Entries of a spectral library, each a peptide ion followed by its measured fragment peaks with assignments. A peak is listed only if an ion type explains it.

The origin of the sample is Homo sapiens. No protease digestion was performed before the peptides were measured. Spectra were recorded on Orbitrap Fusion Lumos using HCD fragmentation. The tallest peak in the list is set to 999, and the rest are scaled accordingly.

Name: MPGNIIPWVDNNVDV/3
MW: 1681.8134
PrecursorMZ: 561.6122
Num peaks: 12
118.086 402 y1
215.102 208 y2-18
233.113 999 y2
400.164 238 b4
485.252 317 a5
496.222 158 b5-17
513.248 998 b5
598.339 174 a6
609.308 255 b6-17
626.333 757 b6
909.466 256 b8
1008.532 98 b9
Confidence in the match: 0.99

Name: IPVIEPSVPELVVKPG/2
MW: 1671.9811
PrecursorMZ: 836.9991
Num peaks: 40
169.134 241 int. PV-28
173.092 426 y2
183.149 253 a2
185.165 62 int. VI-28
197.128 382 int. PV
199.108 54 int. EP-28
211.144 509 b2
213.160 58 int. VI
226.155 62 int. KP
227.103 208 int. EP
228.170 316 int. VK
243.133 109 int. IE
284.160 100 y3-17
301.187 440 y3
310.212 885 b3
340.186 280 int. IEP
395.301 184 a4
400.255 75 y4
423.296 237 b4
439.255 999 int. PVIE
510.258 52 int. PSVPE
524.345 135 a5
538.324 343 int. PELVV
552.339 542 b5
561.334 54 y11(2+)
623.340 155 int. PVIEPS
666.419 182 int. PELVVK
736.426 58 b7
780.457 119 y15(2+)
817.485 204 b8-18
821.478 237 y8-17
1061.588 456 b10
1121.656 779 y11
1174.672 278 b11
1232.691 69 y12-18
1250.701 260 y12
1273.741 154 b12
1363.785 215 y13
1372.817 85 b13
1462.855 92 y14
Confidence in the match: 0.99

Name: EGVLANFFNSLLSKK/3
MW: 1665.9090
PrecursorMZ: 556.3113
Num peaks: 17
120.081 871 imm. F
129.102 446 y1-18
169.061 231 b2-18
187.071 237 b2
362.241 173 y3
381.213 179 b4-18
475.324 175 y4
542.312 270 y9(2+)
599.336 481 y10(2+)
626.344 158 y11-17(2+)
634.854 999 y11(2+)
691.395 439 y12(2+)
691.898 463 y12(2+) 13C
789.484 391 y7
936.554 574 y8
1083.625 183 y9
1197.649 235 y10
Confidence in the match: 0.99